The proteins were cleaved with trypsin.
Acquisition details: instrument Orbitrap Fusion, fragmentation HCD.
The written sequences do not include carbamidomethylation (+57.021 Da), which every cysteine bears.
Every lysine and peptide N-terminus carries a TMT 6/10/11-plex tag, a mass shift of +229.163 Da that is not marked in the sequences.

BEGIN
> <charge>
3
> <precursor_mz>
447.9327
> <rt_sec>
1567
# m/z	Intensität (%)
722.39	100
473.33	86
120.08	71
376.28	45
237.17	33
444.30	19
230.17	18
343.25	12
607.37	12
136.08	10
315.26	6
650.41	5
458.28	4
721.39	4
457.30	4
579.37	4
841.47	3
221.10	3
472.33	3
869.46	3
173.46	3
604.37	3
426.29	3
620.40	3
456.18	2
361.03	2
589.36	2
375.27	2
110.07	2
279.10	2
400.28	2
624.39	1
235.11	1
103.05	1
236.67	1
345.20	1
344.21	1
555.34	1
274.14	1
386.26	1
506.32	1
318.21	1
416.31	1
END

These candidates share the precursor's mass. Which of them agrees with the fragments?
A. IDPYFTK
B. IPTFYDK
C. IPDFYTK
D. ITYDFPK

Select D (ITYDFPK).

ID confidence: 99%
Fragment assignments: 376.28 (y1+), 473.33 (y2+), 237.17 (y2++), 620.40 (y3+), 343.25 (b1+), 444.30 (b2+), 607.37 (b3+), 722.39 (b4+), 869.46 (b5+), 426.29 (b2-H2O+), 589.36 (b3-H2O+), 315.26 (a1+), 416.31 (a2+), 579.37 (a3+), 841.47 (a5+), 279.10 (int(YD)), 120.08 (imm F), 136.08 (imm Y), 230.17 (intact tag)